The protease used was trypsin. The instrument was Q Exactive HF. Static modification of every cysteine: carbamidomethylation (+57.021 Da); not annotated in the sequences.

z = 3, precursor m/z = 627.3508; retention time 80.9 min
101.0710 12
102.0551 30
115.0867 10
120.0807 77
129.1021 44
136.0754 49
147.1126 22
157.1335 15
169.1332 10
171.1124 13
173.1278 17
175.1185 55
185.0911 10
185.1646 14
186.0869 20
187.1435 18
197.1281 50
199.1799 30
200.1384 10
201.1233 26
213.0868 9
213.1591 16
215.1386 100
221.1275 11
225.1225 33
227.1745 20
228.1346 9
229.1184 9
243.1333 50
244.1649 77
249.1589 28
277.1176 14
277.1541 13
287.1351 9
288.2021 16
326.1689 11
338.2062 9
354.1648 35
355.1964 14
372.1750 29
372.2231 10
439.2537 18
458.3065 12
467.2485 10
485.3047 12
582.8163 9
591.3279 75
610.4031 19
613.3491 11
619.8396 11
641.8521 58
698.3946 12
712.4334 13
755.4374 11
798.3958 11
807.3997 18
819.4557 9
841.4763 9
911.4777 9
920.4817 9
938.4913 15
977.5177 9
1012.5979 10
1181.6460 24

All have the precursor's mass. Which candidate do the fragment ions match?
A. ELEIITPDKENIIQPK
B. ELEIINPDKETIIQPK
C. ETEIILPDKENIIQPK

Option A.

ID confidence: firm
Interpreted peaks: [(101.0710, "imm Q"), (102.0551, "a1"), (129.1021, "y1-H2O"), (147.1126, "y1"), (185.0911, "PD-CO internal"), (199.1799, "II-CO internal"), (200.1384, "NI-CO internal"), (213.0868, "PD internal"), (215.1386, "a2"), (225.1225, "b2-H2O"), (227.1745, "II internal"), (228.1346, "NI internal"), (243.1333, "b2"), (244.1649, "y2"), (354.1648, "b3-H2O"), (355.1964, "y3-NH3"), (372.1750, "b3"), (372.2231, "y3"), (467.2485, "b4-H2O"), (485.3047, "y4"), (582.8163, "y10-NH3^2+"), (591.3279, "y10^2+"), (641.8521, "y11^2+"), (698.3946, "y12^2+"), (712.4334, "y6"), (819.4557, "y14^2+"), (841.4763, "y7"), (911.4777, "b8"), (1181.6460, "y10")]